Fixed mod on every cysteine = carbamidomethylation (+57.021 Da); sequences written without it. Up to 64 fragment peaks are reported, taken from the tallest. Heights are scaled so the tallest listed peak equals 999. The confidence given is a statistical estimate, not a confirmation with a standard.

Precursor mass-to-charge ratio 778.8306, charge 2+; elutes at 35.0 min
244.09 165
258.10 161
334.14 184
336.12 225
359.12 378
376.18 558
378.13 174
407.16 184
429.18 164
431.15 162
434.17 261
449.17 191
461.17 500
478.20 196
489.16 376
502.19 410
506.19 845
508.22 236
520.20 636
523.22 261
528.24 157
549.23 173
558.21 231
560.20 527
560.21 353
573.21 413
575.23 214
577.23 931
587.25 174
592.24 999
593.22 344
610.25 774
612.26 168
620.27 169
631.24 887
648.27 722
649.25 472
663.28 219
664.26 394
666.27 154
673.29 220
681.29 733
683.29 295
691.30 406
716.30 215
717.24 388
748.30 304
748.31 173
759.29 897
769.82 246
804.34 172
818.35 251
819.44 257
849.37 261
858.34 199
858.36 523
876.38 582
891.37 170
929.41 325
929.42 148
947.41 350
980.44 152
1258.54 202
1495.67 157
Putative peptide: QDDFAAEVASM[+15.9949]TGQA (confidence 0.99)
Modifications: oxidation on M11 | Formula: C63H97N17O27S | Theoretical neutral mass: 1555.6461 Da | Error: +0.4 ppm | Matched intensity: 60% | Bond coverage: 9 of 14 | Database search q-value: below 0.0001 | Source protein: Elongation factor Ts (tsf, B8GWS2) | Observed mass: 1555.647 Da
Explained peaks: 376.18: y4; 523.22: y5; 610.25: y6; 681.29: y7; 980.44: y10; 244.09: b2; 359.12: b3; 506.19: b4; 577.23: b5; 648.27: b6; 876.38: b8; 947.41: b9; 258.10: y3-NH3; 592.24: y6-H2O; 593.22: y6-NH3; 663.28: y7-H2O; 664.26: y7-NH3; 489.16: b4-NH3; 560.20: b5-NH3; 631.24: b6-NH3; 759.29: b7-H2O; 858.36: b8-H2O; 929.41: b9-H2O; 478.20: a4; 620.27: a6; 336.12: internal SM[+15.9949]T; 378.13: internal DDF; 407.16: internal ASM[+15.9949]T; 434.17: internal M[+15.9949]TGQ; 449.17: internal DDFA

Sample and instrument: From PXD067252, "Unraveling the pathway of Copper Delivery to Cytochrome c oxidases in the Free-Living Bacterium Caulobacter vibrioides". Biological source: Caulobacter vibrioides NA1000. The sample: strain: NA1000; material: whole cells. Proteolysis: trypsin. MS instrument: timsTOF Pro.